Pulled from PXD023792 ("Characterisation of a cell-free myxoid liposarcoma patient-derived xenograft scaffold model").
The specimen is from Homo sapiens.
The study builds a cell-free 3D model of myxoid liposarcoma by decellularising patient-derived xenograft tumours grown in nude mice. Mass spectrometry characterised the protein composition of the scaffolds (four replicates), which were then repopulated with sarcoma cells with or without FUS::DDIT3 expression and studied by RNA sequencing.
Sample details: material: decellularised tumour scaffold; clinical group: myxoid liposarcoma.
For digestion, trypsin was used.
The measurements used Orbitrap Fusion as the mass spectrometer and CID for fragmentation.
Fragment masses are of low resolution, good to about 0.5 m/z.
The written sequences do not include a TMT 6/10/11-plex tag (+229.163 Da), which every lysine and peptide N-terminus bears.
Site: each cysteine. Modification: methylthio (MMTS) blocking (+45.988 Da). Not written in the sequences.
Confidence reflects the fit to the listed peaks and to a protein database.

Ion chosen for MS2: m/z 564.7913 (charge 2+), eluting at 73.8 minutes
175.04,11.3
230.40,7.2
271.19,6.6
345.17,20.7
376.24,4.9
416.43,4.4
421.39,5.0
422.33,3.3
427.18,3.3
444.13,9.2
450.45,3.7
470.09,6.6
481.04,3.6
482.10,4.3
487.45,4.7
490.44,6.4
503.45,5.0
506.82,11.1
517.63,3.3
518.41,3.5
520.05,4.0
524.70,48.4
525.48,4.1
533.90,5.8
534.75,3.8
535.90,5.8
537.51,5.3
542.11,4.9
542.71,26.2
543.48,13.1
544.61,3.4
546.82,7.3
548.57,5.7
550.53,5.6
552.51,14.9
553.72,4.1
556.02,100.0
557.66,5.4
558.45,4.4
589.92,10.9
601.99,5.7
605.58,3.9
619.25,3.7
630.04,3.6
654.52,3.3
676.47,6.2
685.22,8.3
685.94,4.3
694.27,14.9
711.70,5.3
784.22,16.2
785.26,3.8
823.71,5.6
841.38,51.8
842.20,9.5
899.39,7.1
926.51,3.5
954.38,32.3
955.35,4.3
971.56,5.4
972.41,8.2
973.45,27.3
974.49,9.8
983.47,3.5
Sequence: DVCTFLR, 0.99
PTMs: only the fixed ones
Theoretical neutral mass: 1127.5670 Da
Mass error: +0.9 ppm
Matched intensity: 44%
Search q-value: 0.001
Protein: Cytochrome c1, heme protein, mitochondrial (CYC1, P08574)
Organism: Homo sapiens
Observed mass: 1127.568 Da
Fragment matches: 175.04 [y1], 271.19 [y2-NH3], 345.17 [b1], 444.13 [b2], 556.02 [precursor-H2O++], 685.22 [y5], 694.27 [b4], 784.22 [y6], 785.26 [y6 13C], 841.38 [b5], 842.20 [b5 13C], 954.38 [b6], 955.35 [b6 13C]